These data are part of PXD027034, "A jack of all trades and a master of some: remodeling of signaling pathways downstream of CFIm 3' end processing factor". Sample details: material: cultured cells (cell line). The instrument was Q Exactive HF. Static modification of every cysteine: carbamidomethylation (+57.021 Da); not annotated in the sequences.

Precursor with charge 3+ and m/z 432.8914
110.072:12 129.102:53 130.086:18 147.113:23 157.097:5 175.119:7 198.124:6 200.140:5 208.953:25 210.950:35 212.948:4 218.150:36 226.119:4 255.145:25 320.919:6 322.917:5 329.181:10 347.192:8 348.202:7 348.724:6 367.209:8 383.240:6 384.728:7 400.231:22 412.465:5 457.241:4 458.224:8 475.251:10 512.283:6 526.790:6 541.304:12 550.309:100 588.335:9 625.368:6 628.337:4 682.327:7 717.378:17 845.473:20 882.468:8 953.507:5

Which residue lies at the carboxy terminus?
Lysine (K).

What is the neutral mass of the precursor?
It comes to 1295.652 Da, via (m/z − 1.00728) × 3.

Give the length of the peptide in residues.
The peptide has 11 residues.

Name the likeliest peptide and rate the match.
#1 VGS[Phospho]KKEIQEAK - confident

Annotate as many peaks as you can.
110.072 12 none
129.102 53 a2
130.086 18 y1-NH3
147.113 23 y1
157.097 5 b2
175.119 7 none
198.124 6 none
200.140 5 y2-H2O
208.953 25 none
210.950 35 none
212.948 4 none
218.150 36 y2
226.119 4 b3-H3PO4
255.145 25 none
320.919 6 none
322.917 5 none
329.181 10 y3-H2O
347.192 8 y3
348.202 7 none
348.724 6 none
367.209 8 none
383.240 6 none
384.728 7 none
400.231 22 prec-H3PO4^3
412.465 5 none
457.241 4 y4-H2O
458.224 8 y4-NH3
475.251 10 y4
512.283 6 none
526.790 6 b10-H3PO4^2
541.304 12 none
550.309 100 y10-H3PO4^2
588.335 9 y5
625.368 6 none
628.337 4 none
682.327 7 none
717.378 17 y6
845.473 20 y7
882.468 8 none
953.507 5 none

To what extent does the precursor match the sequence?
Theoretical m/z 432.8902; mass error +2.9 ppm.

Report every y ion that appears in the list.
y1, y2, y3, y4, y5, y6 and y7.

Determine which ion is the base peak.
m/z 550.309 is assigned as y10-H3PO4^2, that is, the last 10 residues (GSKKEIQEAK), charge 2+ after loss of phosphoric acid.

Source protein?
Rab5 GDP/GTP exchange factor (RABGEF1, Q9UJ41), residues 111 to 121.